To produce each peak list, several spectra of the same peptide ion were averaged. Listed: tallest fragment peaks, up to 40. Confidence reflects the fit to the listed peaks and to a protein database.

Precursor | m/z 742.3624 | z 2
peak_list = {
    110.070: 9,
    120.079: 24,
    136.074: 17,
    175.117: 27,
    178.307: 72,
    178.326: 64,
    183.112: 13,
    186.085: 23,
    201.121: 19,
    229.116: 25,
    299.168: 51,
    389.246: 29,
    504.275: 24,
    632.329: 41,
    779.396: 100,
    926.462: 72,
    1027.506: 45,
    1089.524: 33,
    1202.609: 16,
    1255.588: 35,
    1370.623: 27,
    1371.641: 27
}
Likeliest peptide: IDGGNTFFQDTIR (99%)
PTMs: none | Formula: C65H98N18O22 | Calculated monoisotopic mass: 1482.7103 Da | Intensity explained: 62% | Bonds covered: 9 of 12 | Stretches of unproven order: G3-N5, T11-I12
Fragment ions: 120.079 -> immonium F | 175.117 -> y1 | 201.121 -> a2 | 229.116 -> b2 | 389.246 -> y3 | 504.275 -> y4 | 632.329 -> y5 | 779.396 -> y6 | 926.462 -> y7 | 1027.506 -> y8 | 1255.588 -> y11 | 1370.623 -> y12 | 1371.641 -> y12 iso1

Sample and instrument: The sample was sourced from Escherichia coli. Tandem mass spectra were obtained by HCD.